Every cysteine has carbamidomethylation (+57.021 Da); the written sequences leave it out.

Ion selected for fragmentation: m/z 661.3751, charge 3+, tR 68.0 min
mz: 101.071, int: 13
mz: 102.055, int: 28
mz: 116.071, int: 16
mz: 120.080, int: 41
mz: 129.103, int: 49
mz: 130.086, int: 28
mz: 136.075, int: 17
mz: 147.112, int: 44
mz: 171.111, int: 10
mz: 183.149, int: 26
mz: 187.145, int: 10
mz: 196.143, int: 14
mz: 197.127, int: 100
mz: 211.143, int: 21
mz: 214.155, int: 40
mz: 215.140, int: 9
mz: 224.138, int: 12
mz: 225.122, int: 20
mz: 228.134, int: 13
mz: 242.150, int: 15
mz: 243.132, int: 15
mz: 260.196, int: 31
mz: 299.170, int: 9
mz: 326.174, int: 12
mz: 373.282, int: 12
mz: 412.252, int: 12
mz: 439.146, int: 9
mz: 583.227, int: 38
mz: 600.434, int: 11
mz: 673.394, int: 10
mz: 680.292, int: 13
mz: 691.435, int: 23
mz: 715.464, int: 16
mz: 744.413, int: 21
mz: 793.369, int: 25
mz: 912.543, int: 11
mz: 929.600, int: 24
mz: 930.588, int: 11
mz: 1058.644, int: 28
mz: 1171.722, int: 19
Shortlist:
1. QLEDDPLLETLDKVILK (99%)
Mods: none; Monoisotopic mass: 1981.0983 Da; Backbone bonds with an ion: 10 of 16; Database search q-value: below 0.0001; Neutral mass: 1981.103 Da; Order not shown by the fragments: Q1-L2, E3-D5, P6-L7, T10-L11, K13-V14
Identified fragments:
- a1+, 101.071
- Imm-E, 102.055
- y1-H2O+, 129.103
- y1-NH3+, 130.086
- y1+, 147.112
- int PL-CO, 183.149
- y3++, 187.145
- int TL-H2O, 197.127
- int PL, 211.143
- a2+, 214.155
- int TL, 215.140
- b2-H2O+, 224.138
- b2-NH3+, 225.122
- b2+, 242.150
- int LE, 243.132
- y2+, 260.196
- y3+, 373.282
- b5-H2O+, 583.227
- y5+, 600.434
- b6-H2O+, 680.292
- y12++, 691.435
- y6+, 715.464
- b7-H2O+, 793.369
- y8+, 929.600
- y9+, 1058.644
- y10+, 1171.722

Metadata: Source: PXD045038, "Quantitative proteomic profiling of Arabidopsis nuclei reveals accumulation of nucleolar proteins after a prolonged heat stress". organism=Arabidopsis thaliana. Sample conditions: strain: Col-0; material: seedling nuclei; time: 15-day-old seedlings; medium: MS medium with 1% sucrose; extract: nuclear protein extract. Protease for the digest: trypsin. Recorded on Q Exactive Plus.